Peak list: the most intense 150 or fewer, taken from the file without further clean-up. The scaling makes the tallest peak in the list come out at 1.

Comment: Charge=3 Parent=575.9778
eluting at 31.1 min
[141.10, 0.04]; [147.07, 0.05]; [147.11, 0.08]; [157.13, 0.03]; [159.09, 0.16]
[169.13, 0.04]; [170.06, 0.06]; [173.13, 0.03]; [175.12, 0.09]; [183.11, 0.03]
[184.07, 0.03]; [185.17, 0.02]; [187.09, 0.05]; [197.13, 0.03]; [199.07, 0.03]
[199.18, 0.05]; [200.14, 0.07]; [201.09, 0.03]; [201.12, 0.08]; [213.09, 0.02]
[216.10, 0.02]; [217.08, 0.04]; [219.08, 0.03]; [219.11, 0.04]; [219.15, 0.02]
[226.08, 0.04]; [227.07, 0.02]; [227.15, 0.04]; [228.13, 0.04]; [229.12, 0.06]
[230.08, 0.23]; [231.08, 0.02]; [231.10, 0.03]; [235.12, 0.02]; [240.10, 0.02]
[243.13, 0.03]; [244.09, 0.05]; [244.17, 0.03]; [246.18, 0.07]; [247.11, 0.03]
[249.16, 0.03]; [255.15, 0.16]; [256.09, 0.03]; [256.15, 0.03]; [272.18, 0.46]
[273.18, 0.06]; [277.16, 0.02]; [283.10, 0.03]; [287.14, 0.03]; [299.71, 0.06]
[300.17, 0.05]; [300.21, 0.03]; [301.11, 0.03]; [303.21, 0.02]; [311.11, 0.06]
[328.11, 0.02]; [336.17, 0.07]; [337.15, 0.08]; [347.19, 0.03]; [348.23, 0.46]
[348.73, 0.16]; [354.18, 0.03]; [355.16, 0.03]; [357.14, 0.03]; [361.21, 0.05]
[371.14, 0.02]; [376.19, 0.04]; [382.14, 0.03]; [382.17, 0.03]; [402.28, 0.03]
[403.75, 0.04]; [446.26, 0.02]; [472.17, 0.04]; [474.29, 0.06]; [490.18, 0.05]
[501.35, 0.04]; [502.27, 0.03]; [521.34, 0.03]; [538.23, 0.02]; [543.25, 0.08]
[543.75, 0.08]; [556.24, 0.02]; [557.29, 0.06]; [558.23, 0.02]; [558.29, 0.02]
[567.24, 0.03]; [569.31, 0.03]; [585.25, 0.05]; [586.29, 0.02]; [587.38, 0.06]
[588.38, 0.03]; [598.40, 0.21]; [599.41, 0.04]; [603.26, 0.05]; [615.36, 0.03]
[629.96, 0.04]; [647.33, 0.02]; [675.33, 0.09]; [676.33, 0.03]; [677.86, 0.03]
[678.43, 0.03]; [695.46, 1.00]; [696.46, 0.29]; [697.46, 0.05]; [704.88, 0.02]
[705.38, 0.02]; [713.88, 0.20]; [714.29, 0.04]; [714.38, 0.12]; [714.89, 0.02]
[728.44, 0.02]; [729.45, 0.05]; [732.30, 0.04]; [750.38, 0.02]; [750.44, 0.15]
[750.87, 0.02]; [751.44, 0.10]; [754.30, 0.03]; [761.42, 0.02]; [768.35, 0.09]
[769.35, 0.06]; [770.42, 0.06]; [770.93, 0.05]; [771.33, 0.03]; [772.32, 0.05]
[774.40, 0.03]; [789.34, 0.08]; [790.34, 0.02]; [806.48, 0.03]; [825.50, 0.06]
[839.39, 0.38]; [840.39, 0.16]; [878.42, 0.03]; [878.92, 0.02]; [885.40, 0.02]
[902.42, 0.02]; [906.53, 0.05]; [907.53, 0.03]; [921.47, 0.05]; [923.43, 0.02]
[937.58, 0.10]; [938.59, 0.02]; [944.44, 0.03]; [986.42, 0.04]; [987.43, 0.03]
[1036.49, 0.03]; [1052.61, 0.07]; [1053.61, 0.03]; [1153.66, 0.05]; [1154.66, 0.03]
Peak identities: [(175.12, "y1 +R"), (303.21, "y2 +K"), (402.28, "y3 +V"), (501.35, "y4 +V"), (598.40, "y5 +P"), (299.71, "y5²⁺"), (695.46, "y6 +P"), (348.23, "y6²⁺"), (937.58, "y8 +LE"), (1052.61, "y9 +D"), (1153.66, "y10 +T"), (713.88, "y13²⁺ +GSE"), (770.42, "y14²⁺ +I"), (300.17, "b2 +WI"), (789.34, "b7"), (902.42, "b8 +L"), (678.43, "y6-NH3"), (806.48, "y7-H2O"), (403.75, "y7-H2O²⁺"), (704.88, "y13-H2O²⁺"), (761.42, "y14-H2O²⁺"), (771.33, "b7-H2O"), (272.18, "a2"), (169.13, "int. PV-CO"), (197.13, "int. PV"), (199.07, "int. SE-H2O"), (201.12, "int. DL-CO"), (213.09, "int. ET-H2O"), (217.08, "int. SE"), (229.12, "int. DL"), (231.10, "int. ET"), (243.13, "int. LE"), (521.34, "int. PPVVK"), (159.09, "immonium W"), (273.18, "a2 13C"), (300.21, "y5²⁺ 13C"), (348.73, "y6²⁺ 13C"), (599.41, "y5 13C"), (696.46, "y6 13C"), (697.46, "y6 13C2"), (705.38, "y13-H2O²⁺ 13C"), (714.38, "y13²⁺ 13C"), (714.89, "y13²⁺ 13C2"), (770.93, "y14²⁺ 13C"), (790.34, "b7 13C"), (938.59, "y8 13C"), (1053.61, "y9 13C"), (1154.66, "y10 13C")]
Best hit: WIGSETDLEPPVVKR
Confidence: 99%
PTMs: none
Formula: C78H124N20O24
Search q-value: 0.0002
Species: Homo sapiens
Order not shown by the fragments: G3-E5

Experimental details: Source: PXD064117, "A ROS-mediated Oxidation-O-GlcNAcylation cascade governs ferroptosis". Origin (species): Homo sapiens. Sample details: material: gel band of OGT protein; extract: SDS-PAGE in-gel trypsin digest. Proteins were proteolysed with trypsin. Spectra were recorded on Orbitrap Fusion Lumos using HCD fragmentation.